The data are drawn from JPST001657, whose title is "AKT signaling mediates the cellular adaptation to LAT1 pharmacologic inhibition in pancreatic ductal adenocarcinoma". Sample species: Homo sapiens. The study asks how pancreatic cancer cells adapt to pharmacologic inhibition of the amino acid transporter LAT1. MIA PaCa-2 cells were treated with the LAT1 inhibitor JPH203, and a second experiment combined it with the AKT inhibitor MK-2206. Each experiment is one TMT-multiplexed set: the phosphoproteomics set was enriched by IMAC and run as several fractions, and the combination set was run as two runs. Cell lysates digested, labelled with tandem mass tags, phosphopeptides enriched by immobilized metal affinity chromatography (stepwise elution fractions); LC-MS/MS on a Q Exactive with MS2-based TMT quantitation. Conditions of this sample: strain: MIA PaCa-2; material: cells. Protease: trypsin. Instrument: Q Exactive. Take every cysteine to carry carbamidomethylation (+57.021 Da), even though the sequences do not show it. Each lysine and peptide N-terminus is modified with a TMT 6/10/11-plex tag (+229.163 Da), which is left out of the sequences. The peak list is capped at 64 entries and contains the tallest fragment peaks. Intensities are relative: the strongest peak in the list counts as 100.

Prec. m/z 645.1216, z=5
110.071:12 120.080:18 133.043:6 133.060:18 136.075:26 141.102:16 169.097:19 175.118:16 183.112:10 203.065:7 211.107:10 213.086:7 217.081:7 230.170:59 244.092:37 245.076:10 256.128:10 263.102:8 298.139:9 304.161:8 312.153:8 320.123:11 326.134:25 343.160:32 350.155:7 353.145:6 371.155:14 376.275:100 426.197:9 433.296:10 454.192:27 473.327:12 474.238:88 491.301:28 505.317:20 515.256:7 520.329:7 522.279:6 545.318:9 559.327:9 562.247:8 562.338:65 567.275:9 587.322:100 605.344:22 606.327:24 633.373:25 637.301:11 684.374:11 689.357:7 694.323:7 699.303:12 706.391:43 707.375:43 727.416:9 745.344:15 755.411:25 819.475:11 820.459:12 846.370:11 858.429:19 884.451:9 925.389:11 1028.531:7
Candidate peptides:
#1 EDLPAEN(+0.98)GETKTEESPASDEAGEK	0.55
Marked peaks:
- cleaved tag, 230.170
- int. SPA, 256.128
- int. PAE, 298.139
- int. SPAS, 343.160
- int. PASD, 371.155
- y1, 376.275
- b2, 474.238
- y2, 505.317
- a3, 559.327
- y3, 562.338
- b3, 587.322
- y4, 633.373
- b4, 684.374
- a5, 727.416
- b5, 755.411
- b6, 884.451